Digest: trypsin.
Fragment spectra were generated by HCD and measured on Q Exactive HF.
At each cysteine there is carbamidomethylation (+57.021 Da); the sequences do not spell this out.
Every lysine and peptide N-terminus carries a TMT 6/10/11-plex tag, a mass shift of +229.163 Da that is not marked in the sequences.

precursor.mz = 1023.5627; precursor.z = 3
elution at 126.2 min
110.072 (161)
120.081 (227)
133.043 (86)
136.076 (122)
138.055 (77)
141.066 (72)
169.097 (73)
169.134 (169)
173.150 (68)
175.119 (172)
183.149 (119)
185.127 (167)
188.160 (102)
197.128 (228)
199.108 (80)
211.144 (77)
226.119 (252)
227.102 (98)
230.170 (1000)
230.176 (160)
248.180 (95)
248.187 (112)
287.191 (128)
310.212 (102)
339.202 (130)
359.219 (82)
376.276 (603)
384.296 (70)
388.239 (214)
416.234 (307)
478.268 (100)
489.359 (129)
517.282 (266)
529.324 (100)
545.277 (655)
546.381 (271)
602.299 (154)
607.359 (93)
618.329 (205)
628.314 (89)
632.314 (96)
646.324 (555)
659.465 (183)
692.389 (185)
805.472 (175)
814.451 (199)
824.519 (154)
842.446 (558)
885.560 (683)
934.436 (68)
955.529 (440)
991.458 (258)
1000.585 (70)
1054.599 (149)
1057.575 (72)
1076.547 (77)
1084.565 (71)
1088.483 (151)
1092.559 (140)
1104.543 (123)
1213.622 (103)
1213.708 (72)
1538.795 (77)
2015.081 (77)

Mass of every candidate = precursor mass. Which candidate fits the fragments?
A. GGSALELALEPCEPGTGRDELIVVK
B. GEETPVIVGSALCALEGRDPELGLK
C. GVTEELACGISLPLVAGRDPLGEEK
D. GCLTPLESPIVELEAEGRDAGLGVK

Final answer: B, GEETPVIVGSALCALEGRDPELGLK. Ion types: b and y; matched: 2 for A, 18 for B, 4 for C and 2 for D.

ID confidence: firm
Peak annotations: y1 at 376.276, y2 at 489.359, y3 at 546.381, y4 at 659.465, y6 at 885.560, y7 at 1000.585, y9 at 1213.708, y9++ at 607.359, y17 at 2015.081, y18++ at 1057.575, b1 at 287.191, b2 at 416.234, b3 at 545.277, b4 at 646.324, b6 at 842.446, b7 at 955.529, b8 at 1054.599, b19++ at 1092.559, b4-H2O at 628.314, a2 at 388.239, a3 at 517.282, a4 at 618.329, a6 at 814.451, internal-PV-CO at 169.134, internal-AL at 185.127, internal-PV at 197.128, internal-TP at 199.108, internal-PE at 227.102, internal-PVI at 310.212, Imm-C(cam) at 133.043, tag ion at 230.170